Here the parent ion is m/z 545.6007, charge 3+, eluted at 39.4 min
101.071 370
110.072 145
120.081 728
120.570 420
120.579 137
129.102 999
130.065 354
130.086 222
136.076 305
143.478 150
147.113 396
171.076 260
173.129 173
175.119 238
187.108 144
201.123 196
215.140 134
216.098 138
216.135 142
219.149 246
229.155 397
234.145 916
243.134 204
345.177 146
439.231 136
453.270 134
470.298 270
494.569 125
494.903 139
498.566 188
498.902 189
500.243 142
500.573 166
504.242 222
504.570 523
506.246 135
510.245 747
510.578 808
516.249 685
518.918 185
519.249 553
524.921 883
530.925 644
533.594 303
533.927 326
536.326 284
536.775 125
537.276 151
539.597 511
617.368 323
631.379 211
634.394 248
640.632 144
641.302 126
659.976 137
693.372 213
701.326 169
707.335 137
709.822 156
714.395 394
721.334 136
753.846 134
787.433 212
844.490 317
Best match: KLEVFNTSDTLESK plus an aluminium ion in place of three protons (+23.958 Da), site not determined
Confidence: about even, 40%
Could also be: other (about even, 60%)
Observed mass: 1633.780 Da
Fragment annotation: 147.113 y1, 234.145 y2, 753.846 y13^2, 470.298 b4, 617.368 b5, 701.326 b12^2, 129.102 y1-18, 130.086 y1-17, 216.135 y2-18, 345.177 y3-18, 453.270 b4-17, 539.597 precursor-18^3, 120.081 imm F

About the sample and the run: The biological material was derived from Caenorhabditis elegans. Recorded for this sample: treatment: BS3 cross-linking; dose: 0.5 mM BS3; extract: in-gel trypsin digest of cross-linked bands. Proteins were subjected to digestion with trypsin. Spectra from Orbitrap Ascend.